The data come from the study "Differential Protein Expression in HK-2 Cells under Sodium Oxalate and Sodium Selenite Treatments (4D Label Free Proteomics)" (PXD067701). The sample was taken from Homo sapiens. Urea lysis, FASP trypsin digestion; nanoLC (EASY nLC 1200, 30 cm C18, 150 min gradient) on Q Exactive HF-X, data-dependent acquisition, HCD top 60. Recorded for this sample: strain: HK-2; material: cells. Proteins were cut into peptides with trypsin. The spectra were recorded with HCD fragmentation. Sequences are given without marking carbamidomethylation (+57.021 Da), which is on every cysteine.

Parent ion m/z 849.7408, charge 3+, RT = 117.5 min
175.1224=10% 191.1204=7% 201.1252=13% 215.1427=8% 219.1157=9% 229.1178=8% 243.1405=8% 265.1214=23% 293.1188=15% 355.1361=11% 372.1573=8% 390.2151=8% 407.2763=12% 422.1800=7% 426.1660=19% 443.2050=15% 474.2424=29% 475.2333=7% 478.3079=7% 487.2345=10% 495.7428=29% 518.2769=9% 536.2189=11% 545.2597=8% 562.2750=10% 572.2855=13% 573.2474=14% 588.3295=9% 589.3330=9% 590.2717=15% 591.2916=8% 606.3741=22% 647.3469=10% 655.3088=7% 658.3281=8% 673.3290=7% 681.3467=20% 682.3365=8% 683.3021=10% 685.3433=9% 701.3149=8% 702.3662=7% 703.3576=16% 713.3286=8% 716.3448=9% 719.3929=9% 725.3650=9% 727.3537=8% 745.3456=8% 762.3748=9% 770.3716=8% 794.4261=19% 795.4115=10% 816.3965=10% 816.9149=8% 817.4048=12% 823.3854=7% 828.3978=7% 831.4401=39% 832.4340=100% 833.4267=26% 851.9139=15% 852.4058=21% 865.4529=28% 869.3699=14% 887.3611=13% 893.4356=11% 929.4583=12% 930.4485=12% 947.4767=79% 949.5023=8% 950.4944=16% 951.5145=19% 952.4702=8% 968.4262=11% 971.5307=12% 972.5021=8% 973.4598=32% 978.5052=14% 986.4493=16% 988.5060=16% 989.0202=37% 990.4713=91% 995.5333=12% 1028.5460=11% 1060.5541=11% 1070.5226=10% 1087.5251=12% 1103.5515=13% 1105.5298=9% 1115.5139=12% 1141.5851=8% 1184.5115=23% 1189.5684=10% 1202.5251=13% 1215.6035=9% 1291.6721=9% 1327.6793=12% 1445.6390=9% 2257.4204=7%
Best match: EYFGGFGEVESIELPMDNKTNK[Carbamyl]
P(correct): 0.20
Runners-up: EYFGGFGEVESIELPMDNK[Carbamyl]TNK (0.20); something unlisted (0.60)
Peak identities for the first candidate:
| m/z | ion |
|---|---|
| 265.1214 | a2 |
| 293.1188 | b2 |
| 495.7428 | y8²⁺ |
| 536.2189 | b5-H2O |
| 647.3469 | y5 |
| 745.3456 | y6-NH3 |
| 762.3748 | y6 |
| 887.3611 | b8 |
| 968.4262 | b9-H2O |
| 973.4598 | y8-NH3 |
| 990.4713 | y8 |
| 1103.5515 | y9 |
| 1184.5115 | b11-H2O |
| 1327.6793 | y11-H2O |